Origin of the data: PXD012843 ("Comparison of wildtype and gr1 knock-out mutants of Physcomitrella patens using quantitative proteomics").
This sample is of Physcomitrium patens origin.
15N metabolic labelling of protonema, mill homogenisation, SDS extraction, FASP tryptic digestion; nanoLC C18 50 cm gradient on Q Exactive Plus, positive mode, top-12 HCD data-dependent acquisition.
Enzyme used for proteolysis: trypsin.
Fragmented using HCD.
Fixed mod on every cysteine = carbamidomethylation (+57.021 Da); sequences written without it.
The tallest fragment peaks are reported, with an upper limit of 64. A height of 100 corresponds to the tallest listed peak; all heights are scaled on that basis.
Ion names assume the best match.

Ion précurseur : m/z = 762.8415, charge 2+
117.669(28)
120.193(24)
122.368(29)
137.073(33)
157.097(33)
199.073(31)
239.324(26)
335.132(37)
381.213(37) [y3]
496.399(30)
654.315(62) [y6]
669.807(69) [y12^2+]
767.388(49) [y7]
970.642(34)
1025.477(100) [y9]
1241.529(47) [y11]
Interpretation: EGPSEEEIDSASFK
P(correct): 0.90
Elemental formula: C64H97N15O28
Calculated mass: 1523.6627 Da
Share of listed intensity explained: 54%
Cleavages seen: 6 of 13
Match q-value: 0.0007
Protein match: Saccharopine dehydrogenase NADP binding domain-containing protein (LOC112285052, A0A2K1KCV0)
Species: Physcomitrium patens
Neutral mass: 1523.668 Da